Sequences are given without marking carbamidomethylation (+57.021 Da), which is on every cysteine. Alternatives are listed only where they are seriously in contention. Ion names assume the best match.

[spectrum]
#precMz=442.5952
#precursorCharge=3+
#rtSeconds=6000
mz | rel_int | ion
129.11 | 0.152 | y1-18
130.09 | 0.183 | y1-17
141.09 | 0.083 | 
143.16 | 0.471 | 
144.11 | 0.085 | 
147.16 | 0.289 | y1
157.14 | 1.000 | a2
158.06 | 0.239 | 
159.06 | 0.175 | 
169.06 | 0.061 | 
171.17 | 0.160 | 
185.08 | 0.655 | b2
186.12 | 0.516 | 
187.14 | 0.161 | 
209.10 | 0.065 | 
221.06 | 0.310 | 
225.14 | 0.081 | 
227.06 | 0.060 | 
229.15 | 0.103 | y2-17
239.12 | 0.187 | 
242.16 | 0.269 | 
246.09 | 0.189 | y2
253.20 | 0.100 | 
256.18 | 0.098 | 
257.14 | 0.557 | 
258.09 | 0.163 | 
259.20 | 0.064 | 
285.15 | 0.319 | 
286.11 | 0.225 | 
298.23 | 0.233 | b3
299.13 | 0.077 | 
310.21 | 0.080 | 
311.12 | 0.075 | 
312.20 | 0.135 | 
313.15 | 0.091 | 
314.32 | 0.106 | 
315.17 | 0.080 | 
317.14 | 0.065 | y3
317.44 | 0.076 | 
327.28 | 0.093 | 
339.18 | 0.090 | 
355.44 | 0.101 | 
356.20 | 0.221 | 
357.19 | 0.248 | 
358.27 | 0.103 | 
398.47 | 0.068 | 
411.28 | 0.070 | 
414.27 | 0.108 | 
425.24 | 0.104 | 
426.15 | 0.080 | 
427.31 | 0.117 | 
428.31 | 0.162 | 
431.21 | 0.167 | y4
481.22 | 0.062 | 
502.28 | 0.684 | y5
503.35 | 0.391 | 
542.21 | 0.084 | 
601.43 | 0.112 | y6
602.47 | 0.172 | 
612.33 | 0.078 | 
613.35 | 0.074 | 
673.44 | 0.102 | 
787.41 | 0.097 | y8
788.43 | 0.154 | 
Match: ALLAGIDAVANAVK
Assignment confidence: very strong
Formula: C59H104N16O18
Monoisotopic mass: 1324.7715 Da
Explained intensity: 33%
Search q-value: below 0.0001
Protein: Uncharacterized protein (AB1Y20_020727, A0AB34JUF9)
Position in protein: 40-53
Protein's organism: Prymnesium parvum
Stretches of unproven order: A1-L2, A4-I6, D7-A8

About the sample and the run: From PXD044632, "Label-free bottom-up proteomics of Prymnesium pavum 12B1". Sample origin: Prymnesium parvum. Sample conditions: strain: 12B1; material: lyophilized cell pellet; extract: tryptic peptides (urea/SDS lysate). The proteins had been digested by trypsin. Fragmentation by HCD; spectra measured on Orbitrap Fusion. Fragments were measured at unit resolution, so match them within 0.5 m/z.